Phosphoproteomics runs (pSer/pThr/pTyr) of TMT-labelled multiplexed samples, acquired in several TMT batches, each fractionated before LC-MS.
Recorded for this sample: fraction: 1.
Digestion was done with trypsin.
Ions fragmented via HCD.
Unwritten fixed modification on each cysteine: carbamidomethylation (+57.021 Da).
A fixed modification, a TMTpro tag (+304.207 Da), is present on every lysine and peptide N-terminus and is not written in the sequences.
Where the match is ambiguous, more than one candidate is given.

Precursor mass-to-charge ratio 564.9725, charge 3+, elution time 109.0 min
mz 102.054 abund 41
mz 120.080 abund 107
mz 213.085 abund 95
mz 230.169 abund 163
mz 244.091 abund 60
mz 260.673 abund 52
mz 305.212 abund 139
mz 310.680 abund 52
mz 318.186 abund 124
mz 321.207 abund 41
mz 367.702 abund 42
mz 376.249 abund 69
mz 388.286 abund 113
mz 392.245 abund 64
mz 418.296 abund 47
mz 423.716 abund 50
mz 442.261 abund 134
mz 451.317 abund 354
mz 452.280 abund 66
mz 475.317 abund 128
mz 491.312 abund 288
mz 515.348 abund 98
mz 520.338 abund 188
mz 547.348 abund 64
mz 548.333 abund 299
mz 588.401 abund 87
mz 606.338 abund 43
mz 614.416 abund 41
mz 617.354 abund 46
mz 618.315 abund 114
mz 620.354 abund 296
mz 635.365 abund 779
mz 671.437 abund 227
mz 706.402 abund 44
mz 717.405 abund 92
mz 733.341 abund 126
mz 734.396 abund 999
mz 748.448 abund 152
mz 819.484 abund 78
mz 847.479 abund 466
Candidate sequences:
- SVENLLDS[Phospho]K	99%
Elemental formula: C58[13C]14H124N13[15N]4O26P; Calculated mass: 1691.8992 Da; Precursor error: -2.1 ppm; Explained intensity: 68%; Bonds covered: 8 of 8; Measured neutral mass: 1691.896 Da
Ions assigned:
mz 102.054 abund 41 = imm(E)
mz 120.080 abund 107 = ?
mz 213.085 abund 95 = ?
mz 230.169 abund 163 = ?
mz 244.091 abund 60 = int EN
mz 260.673 abund 52 = y2-H3PO4²⁺
mz 305.212 abund 139 = intact tag
mz 310.680 abund 52 = ?
mz 318.186 abund 124 = y3-H3PO4²⁺
mz 321.207 abund 41 = ?
mz 367.702 abund 42 = ?
mz 376.249 abund 69 = ?
mz 388.286 abund 113 = ?
mz 392.245 abund 64 = b1
mz 418.296 abund 47 = ?
mz 423.716 abund 50 = y4²⁺
mz 442.261 abund 134 = ?
mz 451.317 abund 354 = y1
mz 452.280 abund 66 = ?
mz 475.317 abund 128 = ?
mz 491.312 abund 288 = b2
mz 515.348 abund 98 = ?
mz 520.338 abund 188 = y2-H3PO4
mz 547.348 abund 64 = ?
mz 548.333 abund 299 = ?
mz 588.401 abund 87 = ?
mz 606.338 abund 43 = ?
mz 614.416 abund 41 = ?
mz 617.354 abund 46 = ?
mz 618.315 abund 114 = y2
mz 620.354 abund 296 = b3
mz 635.365 abund 779 = y3-H3PO4
mz 671.437 abund 227 = ?
mz 706.402 abund 44 = a4
mz 717.405 abund 92 = ?
mz 733.341 abund 126 = y3
mz 734.396 abund 999 = b4
mz 748.448 abund 152 = y4-H3PO4
mz 819.484 abund 78 = a5
mz 847.479 abund 466 = b5